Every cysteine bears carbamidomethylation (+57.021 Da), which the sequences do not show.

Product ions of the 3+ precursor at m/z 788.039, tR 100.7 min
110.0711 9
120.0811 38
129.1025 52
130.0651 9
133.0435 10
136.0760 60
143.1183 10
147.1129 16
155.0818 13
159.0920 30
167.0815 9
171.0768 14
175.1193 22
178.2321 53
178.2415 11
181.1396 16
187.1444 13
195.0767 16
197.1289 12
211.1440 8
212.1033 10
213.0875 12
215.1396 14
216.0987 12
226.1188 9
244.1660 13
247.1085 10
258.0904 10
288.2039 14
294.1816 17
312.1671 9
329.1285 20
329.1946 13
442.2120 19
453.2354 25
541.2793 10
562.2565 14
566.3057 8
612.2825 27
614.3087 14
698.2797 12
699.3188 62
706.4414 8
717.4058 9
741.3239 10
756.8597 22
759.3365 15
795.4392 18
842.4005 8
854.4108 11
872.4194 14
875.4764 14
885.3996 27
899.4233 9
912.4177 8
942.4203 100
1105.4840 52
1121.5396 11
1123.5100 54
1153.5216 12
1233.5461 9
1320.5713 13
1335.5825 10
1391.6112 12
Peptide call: LTESPCALVASQYGWSGNMER[Label:13C(6)], probability 99%
Modifications: a heavy SILAC label on R21 | Intensity explained: 47% | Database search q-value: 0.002 | Species: Homo sapiens
Annotated peaks:
110.0711 9 ?
120.0811 38 ?
129.1025 52 ?
130.0651 9 ?
133.0435 10 immonium C(cam)
136.0760 60 immonium Y
143.1183 10 ?
147.1129 16 ?
155.0818 13 ?
159.0920 30 immonium W
167.0815 9 ?
171.0768 14 ?
175.1193 22 ?
178.2321 53 ?
178.2415 11 ?
181.1396 16 y1+
187.1444 13 a2+
195.0767 16 ?
197.1289 12 b2-H2O+
211.1440 8 ?
212.1033 10 ?
213.0875 12 ?
215.1396 14 b2+
216.0987 12 int(SQ)
226.1188 9 ?
244.1660 13 ?
247.1085 10 ?
258.0904 10 int(PC)
288.2039 14 ?
294.1816 17 ?
312.1671 9 ?
329.1285 20 int(PCA)
329.1946 13 ?
442.2120 19 int(PCAL)
453.2354 25 ?
541.2793 10 int(PCALV)
562.2565 14 ?
566.3057 8 ?
612.2825 27 y5+
614.3087 14 ?
698.2797 12 ?
699.3188 62 y6+
706.4414 8 ?
717.4058 9 ?
741.3239 10 b7-H2O+
756.8597 22 ?
759.3365 15 b7+
795.4392 18 ?
842.4005 8 ?
854.4108 11 b8-H2O+
872.4194 14 b8+
875.4764 14 ?
885.3996 27 y7+
899.4233 9 ?
912.4177 8 ?
942.4203 100 y8+
1105.4840 52 y9+
1121.5396 11 ?
1123.5100 54 ?
1153.5216 12 ?
1233.5461 9 y10+
1320.5713 13 y11+
1335.5825 10 ?
1391.6112 12 y12+

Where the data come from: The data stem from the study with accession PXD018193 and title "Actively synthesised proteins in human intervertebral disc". Sample from Homo sapiens. Sample details: material: nucleus pulposus; clinical group: adolescent idiopathic scoliosis (young, non-degenerated); treatment: ex vivo explant culture with heavy arginine and lysine in hypoxia (1% oxygen); time: 7 days; medium: arginine- and lysine-free alpha-MEM with 10% dialysed FBS, Arg6 and Lys4. Protein cleavage by trypsin. Instrument: Orbitrap Fusion Lumos, HCD.